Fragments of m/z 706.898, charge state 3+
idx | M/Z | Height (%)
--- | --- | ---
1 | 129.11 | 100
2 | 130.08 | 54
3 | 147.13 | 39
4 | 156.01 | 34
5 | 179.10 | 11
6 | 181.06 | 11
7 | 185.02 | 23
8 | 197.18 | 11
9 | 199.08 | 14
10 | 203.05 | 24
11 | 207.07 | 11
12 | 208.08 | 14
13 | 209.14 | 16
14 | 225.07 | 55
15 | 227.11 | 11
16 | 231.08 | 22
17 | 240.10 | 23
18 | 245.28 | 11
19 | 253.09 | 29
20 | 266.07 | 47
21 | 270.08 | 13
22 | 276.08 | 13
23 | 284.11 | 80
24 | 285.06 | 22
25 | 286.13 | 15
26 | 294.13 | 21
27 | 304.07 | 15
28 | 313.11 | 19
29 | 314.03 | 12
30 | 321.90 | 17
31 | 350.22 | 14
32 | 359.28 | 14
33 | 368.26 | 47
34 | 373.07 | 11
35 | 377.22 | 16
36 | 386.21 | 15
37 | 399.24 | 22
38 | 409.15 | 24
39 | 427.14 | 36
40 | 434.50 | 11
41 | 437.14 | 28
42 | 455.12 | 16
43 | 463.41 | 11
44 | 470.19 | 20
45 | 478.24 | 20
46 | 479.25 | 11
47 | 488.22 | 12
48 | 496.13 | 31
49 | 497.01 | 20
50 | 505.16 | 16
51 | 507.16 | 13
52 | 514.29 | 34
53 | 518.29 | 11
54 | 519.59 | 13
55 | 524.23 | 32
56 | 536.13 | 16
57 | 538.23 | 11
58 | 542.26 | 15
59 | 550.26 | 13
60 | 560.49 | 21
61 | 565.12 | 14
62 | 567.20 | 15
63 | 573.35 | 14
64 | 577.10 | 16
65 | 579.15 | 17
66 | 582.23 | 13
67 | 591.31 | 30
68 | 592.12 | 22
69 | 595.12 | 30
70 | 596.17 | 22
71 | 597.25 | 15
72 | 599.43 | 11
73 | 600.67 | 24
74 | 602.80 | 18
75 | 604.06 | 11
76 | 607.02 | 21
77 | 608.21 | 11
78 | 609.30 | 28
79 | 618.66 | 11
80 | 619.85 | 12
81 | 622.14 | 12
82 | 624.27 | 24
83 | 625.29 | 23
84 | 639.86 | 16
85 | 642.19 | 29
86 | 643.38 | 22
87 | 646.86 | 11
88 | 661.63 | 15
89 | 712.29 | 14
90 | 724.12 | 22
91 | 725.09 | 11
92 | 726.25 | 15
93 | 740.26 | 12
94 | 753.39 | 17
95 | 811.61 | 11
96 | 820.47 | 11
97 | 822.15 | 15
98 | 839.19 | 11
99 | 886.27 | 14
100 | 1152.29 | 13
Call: DDSHS[Phospho]AEDS[Phospho]EDEKDDHK
Posterior probability: 65%
Not ruled out: DDS[Phospho]HSAEDS[Phospho]EDEKDDHK - 30%
Species: Mus musculus
Peak annotations (first sequence): 129.11 y1-H2O, 284.11 y2, 266.07 y2-H2O, 147.13 y1, 514.29 y4, 524.23 b5-H3PO4, 595.12 b6-H3PO4, 642.19 y5, 437.14 b4-H2O, 203.05 a2, 399.24 y3, 231.08 b2, 455.12 b4, 822.15 b7, 886.27 y7, 622.14 b5

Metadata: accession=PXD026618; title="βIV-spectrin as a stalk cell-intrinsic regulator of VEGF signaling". Sample organism: Mus musculus. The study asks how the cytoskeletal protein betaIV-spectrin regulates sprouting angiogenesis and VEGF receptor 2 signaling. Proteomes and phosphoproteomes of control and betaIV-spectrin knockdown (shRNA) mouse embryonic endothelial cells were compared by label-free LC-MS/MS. Conditions of this sample: material: endothelial cells; extract: phosphopeptide enrichment, TiO2. Run on Orbitrap Fusion Lumos. The fragment scans are low resolution (about ±0.5 m/z).